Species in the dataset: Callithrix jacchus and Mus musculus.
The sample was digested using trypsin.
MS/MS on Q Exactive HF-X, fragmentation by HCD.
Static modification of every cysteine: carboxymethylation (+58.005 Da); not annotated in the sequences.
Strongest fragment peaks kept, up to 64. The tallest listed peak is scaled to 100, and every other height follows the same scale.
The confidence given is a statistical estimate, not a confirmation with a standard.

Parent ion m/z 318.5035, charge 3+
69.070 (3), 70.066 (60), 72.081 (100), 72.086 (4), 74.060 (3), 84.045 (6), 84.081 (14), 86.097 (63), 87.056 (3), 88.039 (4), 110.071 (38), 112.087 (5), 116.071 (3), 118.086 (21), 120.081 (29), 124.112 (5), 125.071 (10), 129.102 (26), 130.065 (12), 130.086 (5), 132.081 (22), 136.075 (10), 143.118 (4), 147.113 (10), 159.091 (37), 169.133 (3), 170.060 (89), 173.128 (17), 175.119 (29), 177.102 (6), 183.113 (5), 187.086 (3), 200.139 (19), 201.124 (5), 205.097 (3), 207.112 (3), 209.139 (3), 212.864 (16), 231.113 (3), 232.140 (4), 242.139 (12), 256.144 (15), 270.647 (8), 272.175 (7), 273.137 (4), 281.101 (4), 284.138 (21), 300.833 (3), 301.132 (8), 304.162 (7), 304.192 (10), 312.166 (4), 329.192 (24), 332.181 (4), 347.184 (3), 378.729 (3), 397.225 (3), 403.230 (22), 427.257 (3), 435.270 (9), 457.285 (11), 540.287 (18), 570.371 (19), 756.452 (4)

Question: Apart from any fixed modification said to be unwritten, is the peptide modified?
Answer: The answer is no.

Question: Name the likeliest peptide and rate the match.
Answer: WNLHVER
Probability correct: 0.98

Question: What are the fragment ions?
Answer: y1 175.119, y2 304.162, y3 403.230, y4 540.287, y4(2+) 270.647, b2 301.132, a2 273.137, imm(V) 72.081, imm(E-H2O) 84.045, imm(L/I) 86.097, imm(N) 87.056, imm(H) 110.071, imm(R-NH3) 112.087, imm(W) 159.091
Further peaks fit a co-eluting peptide: VPWLKPGR/3 at m/z 318.20, with y2 232.140, y3 329.192, y4 457.285, y5 570.371, y6 756.452